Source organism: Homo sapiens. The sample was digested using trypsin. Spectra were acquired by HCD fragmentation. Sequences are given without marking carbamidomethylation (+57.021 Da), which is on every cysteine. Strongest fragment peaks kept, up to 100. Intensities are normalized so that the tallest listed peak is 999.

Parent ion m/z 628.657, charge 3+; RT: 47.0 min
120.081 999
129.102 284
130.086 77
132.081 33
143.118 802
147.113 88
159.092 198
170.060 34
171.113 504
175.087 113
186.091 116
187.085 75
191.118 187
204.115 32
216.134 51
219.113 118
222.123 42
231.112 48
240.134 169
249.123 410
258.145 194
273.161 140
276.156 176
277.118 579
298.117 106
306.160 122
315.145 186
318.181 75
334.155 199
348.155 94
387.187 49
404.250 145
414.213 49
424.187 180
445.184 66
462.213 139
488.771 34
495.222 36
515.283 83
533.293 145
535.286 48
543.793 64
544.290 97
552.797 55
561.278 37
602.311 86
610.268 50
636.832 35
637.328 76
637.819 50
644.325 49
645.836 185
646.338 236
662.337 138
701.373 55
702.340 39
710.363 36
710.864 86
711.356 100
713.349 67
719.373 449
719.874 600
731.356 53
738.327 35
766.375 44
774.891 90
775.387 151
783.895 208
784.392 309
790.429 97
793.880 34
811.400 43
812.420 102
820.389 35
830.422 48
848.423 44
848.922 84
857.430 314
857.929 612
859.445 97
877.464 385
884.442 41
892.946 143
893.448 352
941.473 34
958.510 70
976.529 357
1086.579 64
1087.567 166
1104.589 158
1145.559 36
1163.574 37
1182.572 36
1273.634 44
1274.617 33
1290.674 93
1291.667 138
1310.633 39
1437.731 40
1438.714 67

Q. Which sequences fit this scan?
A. VAFEFWQVSKEEKEK 0.99

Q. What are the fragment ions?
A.
120.081	imm(F)
129.102	y1-H2O
130.086	y1-NH3
143.118	a2
147.113	y1
159.092	imm(W)
171.113	b2
191.118	int AF-CO
216.134	int SK
219.113	int AF
249.123	int FE-CO
258.145	y2-H2O
276.156	y2
277.118	int FE
306.160	int FW-CO
315.145	int WQ
318.181	b3
334.155	int FW
348.155	int AFE
387.187	int KEE
404.250	y3
414.213	int WQV
424.187	int FEF
462.213	int FWQ
488.771	y8²⁺
495.222	int AFEF
515.283	y4-H2O
533.293	y4
543.793	y9-H2O²⁺
544.290	y9-NH3²⁺
552.797	y9²⁺
561.278	int FWQV
610.268	int FEFW
636.832	y10-H2O²⁺
637.328	y10-NH3²⁺
644.325	y5-H2O
645.836	y10²⁺
646.338	y10²⁺ 13C
662.337	y5
710.363	y11-H2O²⁺
710.864	y11-NH3²⁺
719.373	y11²⁺
719.874	y11²⁺ 13C
774.891	y12-H2O²⁺
775.387	y12-NH3²⁺
783.895	y12²⁺
784.392	y12²⁺ 13C
790.429	y6
848.423	y13-H2O²⁺
848.922	y13-NH3²⁺
857.430	y13²⁺
857.929	y13²⁺ 13C
859.445	y7-H2O
877.464	y7
884.442	y14-NH3²⁺
892.946	y14²⁺
976.529	y8
1086.579	y9-H2O
1087.567	y9-NH3
1104.589	y9
1273.634	y10-NH3
1290.674	y10
1291.667	y10 13C
1437.731	y11

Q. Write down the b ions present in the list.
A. b2 and b3.

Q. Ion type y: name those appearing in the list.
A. y1, y2, y3, y4, y5, y6, y7, y8, y9, y10, y11, y12, y13 and y14.

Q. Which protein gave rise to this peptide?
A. Low density lipoprotein receptor adapter protein 1 (LDLRAP1, Q5SW96), residues 167 to 181.